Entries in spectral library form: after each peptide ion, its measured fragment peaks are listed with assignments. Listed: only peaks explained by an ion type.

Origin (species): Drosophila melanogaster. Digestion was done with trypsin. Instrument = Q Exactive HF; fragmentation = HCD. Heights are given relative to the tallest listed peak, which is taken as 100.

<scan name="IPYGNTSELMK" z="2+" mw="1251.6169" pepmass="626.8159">
<mz_array>104.053 129.103 130.087 136.076 147.113 183.150 193.097 211.144 221.092 261.124 278.154 318.147 391.237 432.186 570.273 607.318 708.357 822.399 862.399 879.424 1042.488 1139.544</mz_array>
<intensity_array>9 24 21 46 37 29 16 21 11 26 20 11 15 9 79 13 14 14 21 100 87 22</intensity_array>
<annotation>"imm M" "y1-H2O" "y1-NH3" "imm Y" "y1" "a2" "int YG-CO" "b2" "int YG" "y2-NH3" "y2" "int PYG" "y3" "int PYGN" "y10 2+" "y5" "y6" "y7" "b8" "y8" "y9" "y10"</annotation>
</scan>
Reliability: near certain